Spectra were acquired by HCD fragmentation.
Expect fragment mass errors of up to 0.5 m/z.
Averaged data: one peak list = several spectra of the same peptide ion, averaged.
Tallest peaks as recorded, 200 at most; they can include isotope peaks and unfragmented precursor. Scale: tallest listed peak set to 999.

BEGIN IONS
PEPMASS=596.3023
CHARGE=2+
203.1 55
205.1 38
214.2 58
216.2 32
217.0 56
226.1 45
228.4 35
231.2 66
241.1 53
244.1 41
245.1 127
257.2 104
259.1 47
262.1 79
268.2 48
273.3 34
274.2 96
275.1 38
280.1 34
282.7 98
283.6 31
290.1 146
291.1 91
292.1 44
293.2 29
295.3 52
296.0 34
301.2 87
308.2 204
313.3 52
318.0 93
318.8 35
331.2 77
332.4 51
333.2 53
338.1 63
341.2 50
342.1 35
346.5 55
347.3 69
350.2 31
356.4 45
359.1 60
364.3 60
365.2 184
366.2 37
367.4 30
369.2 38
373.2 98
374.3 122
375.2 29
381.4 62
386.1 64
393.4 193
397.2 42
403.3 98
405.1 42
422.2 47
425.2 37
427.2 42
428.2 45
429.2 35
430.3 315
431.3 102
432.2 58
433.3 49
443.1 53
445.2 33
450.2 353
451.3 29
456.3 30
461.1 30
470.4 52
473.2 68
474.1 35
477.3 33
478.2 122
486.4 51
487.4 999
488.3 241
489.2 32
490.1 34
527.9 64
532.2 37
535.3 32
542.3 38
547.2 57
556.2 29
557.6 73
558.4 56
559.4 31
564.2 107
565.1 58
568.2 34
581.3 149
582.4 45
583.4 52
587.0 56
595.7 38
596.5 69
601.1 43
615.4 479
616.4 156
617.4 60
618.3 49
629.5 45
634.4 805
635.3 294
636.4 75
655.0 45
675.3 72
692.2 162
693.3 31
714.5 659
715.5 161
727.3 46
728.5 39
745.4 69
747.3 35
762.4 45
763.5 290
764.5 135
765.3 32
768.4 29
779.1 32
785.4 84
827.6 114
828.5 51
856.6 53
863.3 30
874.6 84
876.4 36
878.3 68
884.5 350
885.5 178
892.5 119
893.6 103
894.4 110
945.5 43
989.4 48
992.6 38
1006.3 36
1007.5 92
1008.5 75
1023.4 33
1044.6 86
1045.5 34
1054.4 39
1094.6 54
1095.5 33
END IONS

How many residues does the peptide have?
It contains 11 residues.

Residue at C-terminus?
The residue is arginine (R).

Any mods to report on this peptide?
Yes, report oxidation on M1 and carbamidomethylation on C2.

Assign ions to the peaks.
374.3 = y(3), 487.4 = y(4), 615.4 = y(6), 714.5 = y(7), 827.6 = y(8), 884.5 = y(9), 1044.6 = y(10), 365.2 = b(3), 478.2 = b(4), 634.4 = b(6), 290.1 = b(2)-H2O, 280.1 = a(2), 450.2 = a(4), 308.2 = b(2) or y(6)++, 366.2 = b(3) M+1, 375.2 = y(3) M+1, 488.3 = y(4) M+1, 616.4 = y(6) M+1, 635.3 = b(6) M+1, 715.5 = y(7) M+1, 828.5 = y(8) M+1, 885.5 = y(9) M+1, 1045.5 = y(10) M+1

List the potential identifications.
M(ox)C(cam)GIVGAIAQR
Estimated probability: 99%

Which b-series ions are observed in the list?
b3, b4 and b6.

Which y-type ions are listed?
y3, y4, y6, y7, y8, y9 and y10.

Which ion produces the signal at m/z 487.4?
You are looking at y(4) at m/z 487.4, which corresponds to the last 4 residues (IAQR), charge 1+.